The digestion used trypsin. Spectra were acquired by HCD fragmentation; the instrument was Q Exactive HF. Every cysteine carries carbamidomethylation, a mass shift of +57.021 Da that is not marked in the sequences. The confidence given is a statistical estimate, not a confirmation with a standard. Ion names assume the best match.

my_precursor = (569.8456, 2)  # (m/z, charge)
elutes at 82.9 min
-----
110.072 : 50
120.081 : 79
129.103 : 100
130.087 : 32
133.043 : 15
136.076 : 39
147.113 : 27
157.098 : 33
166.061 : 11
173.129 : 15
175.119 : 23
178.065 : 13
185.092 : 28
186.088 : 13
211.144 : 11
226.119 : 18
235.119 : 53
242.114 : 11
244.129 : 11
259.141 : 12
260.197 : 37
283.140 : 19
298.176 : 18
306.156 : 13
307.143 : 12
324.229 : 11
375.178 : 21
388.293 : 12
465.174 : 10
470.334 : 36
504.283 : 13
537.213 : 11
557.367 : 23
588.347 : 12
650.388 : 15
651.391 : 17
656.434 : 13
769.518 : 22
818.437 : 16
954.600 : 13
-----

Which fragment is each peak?
129.103	y1-H2O
260.197	y2
470.334	y4
157.098	a2
130.087	y1-NH3
185.092	b2
147.113	y1
557.367	y5
769.518	y7
283.140	int(PGQ)
298.176	int(SPL)
954.600	y9
656.434	y6
242.114	b3
324.229	int(PLL)

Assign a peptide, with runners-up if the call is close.
SPGQLVSPLLK, secure

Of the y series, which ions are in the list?
y1, y2, y4, y5, y6, y7 and y9.

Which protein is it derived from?
Tetratricopeptide repeat protein 21A (Ttc21a, Q8C0S4), residues 467 to 477.

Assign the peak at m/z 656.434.
The peak at m/z 656.434 belongs to y6, i.e. the last 6 residues (VSPLLK), charge 1+.

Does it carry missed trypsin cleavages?
Zero.